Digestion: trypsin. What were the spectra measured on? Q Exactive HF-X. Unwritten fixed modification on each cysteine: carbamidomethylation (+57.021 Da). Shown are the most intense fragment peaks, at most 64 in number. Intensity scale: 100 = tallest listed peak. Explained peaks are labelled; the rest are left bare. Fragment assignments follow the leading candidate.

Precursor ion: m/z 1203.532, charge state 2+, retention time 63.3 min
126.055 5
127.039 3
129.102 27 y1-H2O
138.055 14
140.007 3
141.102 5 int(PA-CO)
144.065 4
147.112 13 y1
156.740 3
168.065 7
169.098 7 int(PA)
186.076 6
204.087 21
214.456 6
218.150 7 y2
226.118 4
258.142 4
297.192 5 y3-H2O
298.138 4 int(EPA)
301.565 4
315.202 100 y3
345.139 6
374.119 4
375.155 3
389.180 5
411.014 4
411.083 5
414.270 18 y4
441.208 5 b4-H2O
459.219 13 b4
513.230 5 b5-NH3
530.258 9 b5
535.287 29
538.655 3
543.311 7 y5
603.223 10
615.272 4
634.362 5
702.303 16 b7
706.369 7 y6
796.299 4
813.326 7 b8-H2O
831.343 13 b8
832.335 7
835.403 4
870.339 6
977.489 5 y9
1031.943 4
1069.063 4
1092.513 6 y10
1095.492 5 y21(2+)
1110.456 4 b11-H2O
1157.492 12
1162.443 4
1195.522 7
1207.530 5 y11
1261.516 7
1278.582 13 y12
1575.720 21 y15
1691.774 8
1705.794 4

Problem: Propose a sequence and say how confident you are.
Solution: TDKNAGDEPAEADDAAEYEVPAK (firm, 99%)

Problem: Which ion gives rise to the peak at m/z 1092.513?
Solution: m/z 1092.513 corresponds to y10, i.e. the last 10 residues (DAAEYEVPAK), charge 1+.

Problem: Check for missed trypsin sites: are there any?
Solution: Cleavage did not occur after K3; the total is 1.

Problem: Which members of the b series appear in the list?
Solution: b4, b5, b7 and b8.

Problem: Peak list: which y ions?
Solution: y1, y2, y3, y4, y5, y6, y9, y10, y11, y12, y15 and y21.